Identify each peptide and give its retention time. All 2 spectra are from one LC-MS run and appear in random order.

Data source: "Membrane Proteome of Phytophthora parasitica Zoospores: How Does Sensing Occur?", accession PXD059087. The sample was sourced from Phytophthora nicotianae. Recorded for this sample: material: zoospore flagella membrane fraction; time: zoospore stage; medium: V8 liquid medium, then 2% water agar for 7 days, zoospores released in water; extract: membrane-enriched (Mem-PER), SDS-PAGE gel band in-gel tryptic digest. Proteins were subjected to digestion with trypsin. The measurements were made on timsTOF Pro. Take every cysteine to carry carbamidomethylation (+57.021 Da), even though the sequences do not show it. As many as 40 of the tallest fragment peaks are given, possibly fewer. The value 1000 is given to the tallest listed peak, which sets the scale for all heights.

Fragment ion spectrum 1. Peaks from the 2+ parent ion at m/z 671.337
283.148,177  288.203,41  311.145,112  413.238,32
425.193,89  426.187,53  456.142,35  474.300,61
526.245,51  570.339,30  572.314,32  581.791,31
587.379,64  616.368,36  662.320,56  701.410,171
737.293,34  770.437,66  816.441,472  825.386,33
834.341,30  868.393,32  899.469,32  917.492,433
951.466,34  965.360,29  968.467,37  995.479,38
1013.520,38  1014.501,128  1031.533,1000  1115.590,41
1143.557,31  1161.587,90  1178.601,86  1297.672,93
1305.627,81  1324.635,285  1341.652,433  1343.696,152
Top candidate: YFNTN[Deamidated]NLWIR
Probability: 0.98
Assigned peaks: 283.15: a2+, 288.20: y2+, 311.15: b2+, 570.34: y4-NH3+, 587.38: y4+, 662.32: precursor-H2O++, 701.41: y5+, 737.29: b6-H2O+, 816.44: y6+, 868.39: b7+, 899.47: y7-H2O+, 917.49: y7+, 1013.52: y8-H2O+, 1014.50: y8-NH3+, 1031.53: y8+, 1161.59: y9-NH3+, 1178.60: y9+
Eluted at 32.1 min

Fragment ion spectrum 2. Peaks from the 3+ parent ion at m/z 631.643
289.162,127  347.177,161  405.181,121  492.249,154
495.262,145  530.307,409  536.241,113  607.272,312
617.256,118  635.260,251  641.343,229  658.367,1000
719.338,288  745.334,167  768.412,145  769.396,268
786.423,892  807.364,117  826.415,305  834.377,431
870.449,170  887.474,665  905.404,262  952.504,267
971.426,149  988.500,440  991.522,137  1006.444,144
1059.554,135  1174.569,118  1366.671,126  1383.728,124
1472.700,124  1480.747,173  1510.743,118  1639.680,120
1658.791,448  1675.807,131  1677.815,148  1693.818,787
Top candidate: AQFGSDLDATTQQQLNR
Probability: 0.99
Assigned peaks: 289.16: y2+, 347.18: b3+, 530.31: y4+, 641.34: y5-NH3+, 658.37: y5+, 719.34: b7+, 769.40: y6-NH3+, 786.42: y6+, 834.38: b8+, 870.45: y7-NH3+, 887.47: y7+, 905.40: b9+, 1006.44: b10+, 1059.55: y9+, 1174.57: y10+, 1472.70: y13-NH3+, 1675.81: y15-H2O+, 1693.82: y15+
Eluted at 22.7 min